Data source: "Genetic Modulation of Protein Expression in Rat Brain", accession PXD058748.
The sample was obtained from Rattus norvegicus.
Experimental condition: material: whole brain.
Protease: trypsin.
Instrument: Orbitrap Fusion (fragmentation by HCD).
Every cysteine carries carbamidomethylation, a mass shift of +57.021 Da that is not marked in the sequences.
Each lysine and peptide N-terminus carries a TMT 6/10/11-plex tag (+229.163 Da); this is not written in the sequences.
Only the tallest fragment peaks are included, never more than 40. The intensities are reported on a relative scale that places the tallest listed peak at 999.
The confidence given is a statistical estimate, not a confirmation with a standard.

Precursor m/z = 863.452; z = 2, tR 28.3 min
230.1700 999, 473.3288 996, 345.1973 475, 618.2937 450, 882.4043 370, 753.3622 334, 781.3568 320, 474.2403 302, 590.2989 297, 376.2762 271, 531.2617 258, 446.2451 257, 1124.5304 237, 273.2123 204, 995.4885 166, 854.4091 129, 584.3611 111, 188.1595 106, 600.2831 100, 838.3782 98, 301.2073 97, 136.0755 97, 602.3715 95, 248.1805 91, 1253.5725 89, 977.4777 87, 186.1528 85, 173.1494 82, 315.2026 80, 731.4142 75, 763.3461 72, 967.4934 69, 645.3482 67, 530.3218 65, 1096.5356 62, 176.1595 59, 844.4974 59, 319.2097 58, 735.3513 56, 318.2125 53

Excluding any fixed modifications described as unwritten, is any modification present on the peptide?
No, none.

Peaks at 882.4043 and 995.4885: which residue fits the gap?
The two peaks differ by 113.0842; this matches leucine or isoleucine (L/I), residue mass 113.0841.

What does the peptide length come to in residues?
Peptide length = 11 residues.

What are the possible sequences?
DEGSYTLEEPK - near certain

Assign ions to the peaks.
136.0755 immonium Y; 230.1700 intact tag; 345.1973 b1; 376.2762 y1; 446.2451 a2; 473.3288 y2; 474.2403 b2; 531.2617 b3; 584.3611 y3-H2O; 590.2989 a4; 600.2831 b4-H2O; 602.3715 y3; 618.2937 b4; 731.4142 y4; 753.3622 a5; 763.3461 b5-H2O; 781.3568 b5; 844.4974 y5; 854.4091 a6; 882.4043 b6; 967.4934 a7; 977.4777 b7-H2O; 995.4885 b7; 1096.5356 a8; 1124.5304 b8; 1253.5725 b9

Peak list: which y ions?
y1, y2, y3, y4 and y5.

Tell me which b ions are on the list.
b1, b2, b3, b4, b5, b6, b7, b8 and b9.

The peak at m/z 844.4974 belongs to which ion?
Peak m/z 844.4974 -> y5: the last 5 residues (LEEPK), charge 1+.